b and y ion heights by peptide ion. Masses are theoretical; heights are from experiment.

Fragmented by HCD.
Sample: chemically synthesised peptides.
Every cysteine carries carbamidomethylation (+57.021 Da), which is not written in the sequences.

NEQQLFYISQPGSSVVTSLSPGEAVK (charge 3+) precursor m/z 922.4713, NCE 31
147.113 22 y1
244.093 22 b2
246.181 3 y2
317.218 41 y3
372.151 35 b3
500.210 67 b4
503.282 21 y5
600.335 83 y6
613.294 49 b5
687.367 67 y7
757.907 62 y16^2
760.362 31 b6
800.451 32 y8
865.452 11 y18^2
887.483 42 y9
988.531 100 y10
1036.510 7 b8
1087.599 68 y11
1186.668 12 y12
1251.600 2 b10
1273.700 15 y13
1417.753 1 y15
1514.806 24 y16

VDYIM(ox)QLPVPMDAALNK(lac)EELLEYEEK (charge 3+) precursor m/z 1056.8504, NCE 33
147.113 35 y1
203.103 6 y3^2
215.103 7 b2
276.155 41 y2
378.166 30 b3
405.198 29 y3
491.250 24 b4
568.261 86 y4
638.285 18 b5
697.304 73 y5
766.344 49 b6
810.388 54 y6
879.428 100 b7
923.472 46 y7
976.481 12 b8
1047.501 19 y17^2
1052.515 49 y8
1075.549 55 b9
1145.562 8 y19^2
1181.557 71 y9
1381.673 40 y10
1382.677 33 b23^2
1495.716 50 y11
1608.800 16 y12
1679.837 11 y13

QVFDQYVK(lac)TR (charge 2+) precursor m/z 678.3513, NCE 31
175.119 100 y1
228.134 67 b2
476.283 18 y3
490.230 12 b4
575.351 32 y4
618.288 8 b5
738.414 19 y5
866.473 21 y6
981.500 13 y7
1128.568 48 y8

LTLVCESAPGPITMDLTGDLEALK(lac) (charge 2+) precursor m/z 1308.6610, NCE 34
215.139 28 b2
328.223 14 b3
427.292 14 b4
645.382 18 y5
817.430 12 y7
871.948 11 y16^2
918.478 16 y8
1031.562 26 y9
1146.589 21 y10
1277.629 23 y11
1588.814 15 y14
1645.835 17 y15
1742.888 100 y16
1799.892 100 b17

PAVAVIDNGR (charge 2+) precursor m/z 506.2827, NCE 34
169.097 35 b2
175.119 100 y1
268.166 11 b3
339.203 7 b4
346.183 10 y3
461.210 7 y4
574.294 13 y5
673.363 14 y6
744.400 33 y7
843.468 19 y8
914.505 11 y9